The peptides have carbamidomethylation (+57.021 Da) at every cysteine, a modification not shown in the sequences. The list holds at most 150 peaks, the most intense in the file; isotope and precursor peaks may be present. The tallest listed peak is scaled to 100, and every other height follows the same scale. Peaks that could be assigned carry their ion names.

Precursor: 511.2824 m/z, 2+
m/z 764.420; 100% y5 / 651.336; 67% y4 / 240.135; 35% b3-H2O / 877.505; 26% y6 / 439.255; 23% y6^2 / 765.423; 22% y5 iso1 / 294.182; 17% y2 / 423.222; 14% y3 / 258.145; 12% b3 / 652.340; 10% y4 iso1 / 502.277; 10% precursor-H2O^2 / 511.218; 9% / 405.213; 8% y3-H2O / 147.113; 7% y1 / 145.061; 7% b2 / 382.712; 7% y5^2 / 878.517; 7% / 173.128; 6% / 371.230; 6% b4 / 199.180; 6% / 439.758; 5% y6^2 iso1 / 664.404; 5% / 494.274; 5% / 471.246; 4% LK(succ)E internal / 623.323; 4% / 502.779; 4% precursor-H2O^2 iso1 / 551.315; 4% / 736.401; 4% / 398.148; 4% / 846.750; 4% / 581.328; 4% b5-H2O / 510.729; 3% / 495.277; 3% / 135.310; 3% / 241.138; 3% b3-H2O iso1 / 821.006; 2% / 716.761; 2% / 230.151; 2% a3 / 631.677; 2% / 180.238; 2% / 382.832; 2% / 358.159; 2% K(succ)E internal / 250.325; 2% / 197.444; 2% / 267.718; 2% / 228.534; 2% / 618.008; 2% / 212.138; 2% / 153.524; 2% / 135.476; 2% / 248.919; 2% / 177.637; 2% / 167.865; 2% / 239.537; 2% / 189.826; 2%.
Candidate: GSILK(succ)EFK (firm, 99%)
Modifications: succinylation on K5
Chemical formula: C47H76N10O15
Calculated monoisotopic mass: 1020.5492 Da
Error: +1.1 ppm
Cleavages seen: 6 of 7
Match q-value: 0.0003
Species: Saccharomyces cerevisiae
Residues the ladder does not order: G1-S2

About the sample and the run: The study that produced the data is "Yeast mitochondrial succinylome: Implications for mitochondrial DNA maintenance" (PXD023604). Organism: Saccharomyces cerevisiae. The protease here was trypsin. Precursors were fragmented using HCD; instrument: LTQ Orbitrap Elite.